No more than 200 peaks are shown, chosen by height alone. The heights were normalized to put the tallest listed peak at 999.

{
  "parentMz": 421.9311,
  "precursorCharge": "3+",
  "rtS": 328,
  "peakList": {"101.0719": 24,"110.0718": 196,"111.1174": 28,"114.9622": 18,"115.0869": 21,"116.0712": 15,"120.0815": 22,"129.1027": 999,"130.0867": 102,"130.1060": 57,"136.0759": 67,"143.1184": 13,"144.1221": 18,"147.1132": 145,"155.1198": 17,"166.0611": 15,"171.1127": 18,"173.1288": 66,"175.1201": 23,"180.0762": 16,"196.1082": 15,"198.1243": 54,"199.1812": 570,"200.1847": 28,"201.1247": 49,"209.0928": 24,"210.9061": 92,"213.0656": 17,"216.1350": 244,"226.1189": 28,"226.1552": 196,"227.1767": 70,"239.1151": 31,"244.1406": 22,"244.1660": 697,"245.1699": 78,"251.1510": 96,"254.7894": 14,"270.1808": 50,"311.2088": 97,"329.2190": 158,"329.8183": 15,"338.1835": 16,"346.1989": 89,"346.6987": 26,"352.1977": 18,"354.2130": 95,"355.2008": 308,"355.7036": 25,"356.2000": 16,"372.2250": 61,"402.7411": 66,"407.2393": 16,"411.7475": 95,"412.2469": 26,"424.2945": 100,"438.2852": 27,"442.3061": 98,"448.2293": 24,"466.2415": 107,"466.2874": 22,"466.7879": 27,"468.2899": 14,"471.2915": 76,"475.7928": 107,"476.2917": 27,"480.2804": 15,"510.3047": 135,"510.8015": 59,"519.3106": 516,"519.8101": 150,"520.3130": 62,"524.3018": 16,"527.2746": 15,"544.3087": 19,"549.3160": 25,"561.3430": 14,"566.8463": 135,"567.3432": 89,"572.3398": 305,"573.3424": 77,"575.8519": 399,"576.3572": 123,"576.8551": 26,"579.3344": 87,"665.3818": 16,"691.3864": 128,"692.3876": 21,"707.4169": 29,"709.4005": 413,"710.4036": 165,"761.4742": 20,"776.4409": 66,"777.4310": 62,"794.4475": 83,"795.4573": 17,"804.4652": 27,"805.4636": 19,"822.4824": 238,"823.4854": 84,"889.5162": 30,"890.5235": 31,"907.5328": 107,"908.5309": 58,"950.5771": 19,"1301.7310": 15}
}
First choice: ILSKLHTVQPK 0.99
Calculated mass: 1262.7711 Da; Bonds covered: 10 of 10; Observed mass: 1262.771 Da
Assignments: 101.0719: imm. Q; 110.0718: imm. H; 129.1027: y1-H2O; 130.0867: y1-NH3; 130.1060: y1-H2O isotope; 147.1132: y1; 173.1288: LS-CO internal; 198.1243: QP-CO internal; 199.1812: a2; 200.1847: a2 isotope; 201.1247: LS internal; 216.1350: SK internal; 226.1189: QP internal; 226.1552: y2-H2O; 227.1767: b2; 239.1151: HT internal; 244.1660: y2; 245.1699: y2 isotope; 251.1510: LH internal; 311.2088: LSK-H2O internal; 329.2190: LSK internal; 338.1835: HTV internal; 346.1989: y6-H2O^2; 346.6987: y6-H2O^2 isotope; 352.1977: LHT internal; 354.2130: y3-H2O; 355.2008: y6^2; 355.7036: y6^2 isotope; 372.2250: y3; 402.7411: y7-H2O^2; 411.7475: y7^2; 412.2469: y7^2 isotope; 424.2945: b4-H2O; 442.3061: b4; 466.2415: HTVQ internal; 466.7879: y8-H2O^2; 471.2915: y4; 475.7928: y8^2; 476.2917: y8^2 isotope; 510.3047: y9-H2O^2; 510.8015: y9-H2O^2 isotope; 519.3106: y9^2; 519.8101: y9^2 isotope; 520.3130: y9^2 2nd isotope; 566.8463: y10-H2O^2; 567.3432: y10-H2O^2 isotope; 572.3398: y5; 573.3424: y5 isotope; 575.8519: y10^2; 576.3572: y10^2 isotope; 576.8551: y10^2 2nd isotope; 691.3864: y6-H2O; 692.3876: y6-H2O isotope; 709.4005: y6; 710.4036: y6 isotope; 804.4652: y7-H2O; 805.4636: y7-H2O isotope; 822.4824: y7; 823.4854: y7 isotope; 950.5771: y8

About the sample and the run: Biological source: Homo sapiens. Recorded for this sample: material: peripheral blood mononuclear cells; treatment: inflammatory stimulation plus dexamethasone; extract: cytoplasmic proteins. The digestion used trypsin. Frag. method: HCD.